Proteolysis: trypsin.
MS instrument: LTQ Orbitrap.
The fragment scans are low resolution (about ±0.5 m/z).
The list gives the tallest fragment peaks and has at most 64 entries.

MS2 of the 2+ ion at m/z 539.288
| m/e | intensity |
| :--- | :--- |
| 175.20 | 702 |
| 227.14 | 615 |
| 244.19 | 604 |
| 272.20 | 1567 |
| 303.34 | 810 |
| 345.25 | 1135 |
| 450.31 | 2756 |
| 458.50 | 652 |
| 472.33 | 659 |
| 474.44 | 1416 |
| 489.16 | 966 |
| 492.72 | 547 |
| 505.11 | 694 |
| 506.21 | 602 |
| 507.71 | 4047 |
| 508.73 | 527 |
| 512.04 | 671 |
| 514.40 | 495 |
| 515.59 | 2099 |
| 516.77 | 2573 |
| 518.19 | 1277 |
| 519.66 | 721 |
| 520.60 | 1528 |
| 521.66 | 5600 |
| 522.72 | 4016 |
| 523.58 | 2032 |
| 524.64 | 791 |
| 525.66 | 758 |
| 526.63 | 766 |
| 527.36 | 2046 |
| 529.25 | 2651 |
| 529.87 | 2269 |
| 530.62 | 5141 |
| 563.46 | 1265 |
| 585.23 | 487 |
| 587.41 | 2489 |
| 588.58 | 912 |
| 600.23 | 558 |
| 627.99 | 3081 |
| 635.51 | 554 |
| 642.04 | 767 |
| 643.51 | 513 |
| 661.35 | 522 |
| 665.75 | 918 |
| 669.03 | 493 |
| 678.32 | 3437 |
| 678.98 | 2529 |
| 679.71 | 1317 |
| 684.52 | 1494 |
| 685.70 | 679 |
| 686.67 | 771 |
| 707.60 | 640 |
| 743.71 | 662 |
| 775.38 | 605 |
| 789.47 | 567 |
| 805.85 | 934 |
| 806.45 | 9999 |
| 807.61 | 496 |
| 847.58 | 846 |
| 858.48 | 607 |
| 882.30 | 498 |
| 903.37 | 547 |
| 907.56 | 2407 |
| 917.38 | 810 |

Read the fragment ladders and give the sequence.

Given a precursor m/z of 539.288 and a charge of 2+, the neutral mass equals 1076.561 Da.

The y ions, taken from the C-terminus, build up from water plus a proton (19.018):
y1 175.20: +156.18 = R
y2 303.34: +128.14 = K/Q
y3 450.31: +146.97 = F
y4 563.46: +113.15 = L/I
y5 678.32: +114.86 = D
y6 806.45: +128.13 = K/Q
y7 907.56: +101.11 = T
Spacing between the final y ion and MH+: 170.01 = L/I with the terminal +57.02

Starting from a proton (1.007), the b series reads from the N-terminus:
b2 272.20: +271.19 = perhaps D + R (order unknown)
b? 775.38: +503.18 = a gap, left open
b? 903.37: +127.99 = K/Q
Taking water and the last b ion from MH+ leaves 156.19 = R

The match is (cam)-ITQDIFQR (calculated mass 1076.561 Da). The steps do not tell L from I or K from Q, so the letters chosen there are not shown by the ladders.

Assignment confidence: fairly confident
Annotation:
- y6, 806.45
- prec-H2O^2, 530.62
- y5, 678.32
- y3, 450.31
- y7, 907.56
- b2, 272.20
- y4, 563.46
- y2, 303.34
- y1, 175.20
- b6, 775.38
- a2, 244.19
- y6-NH3, 789.47
- b7, 903.37
- y5-NH3, 661.35
- y6 isotope, 807.61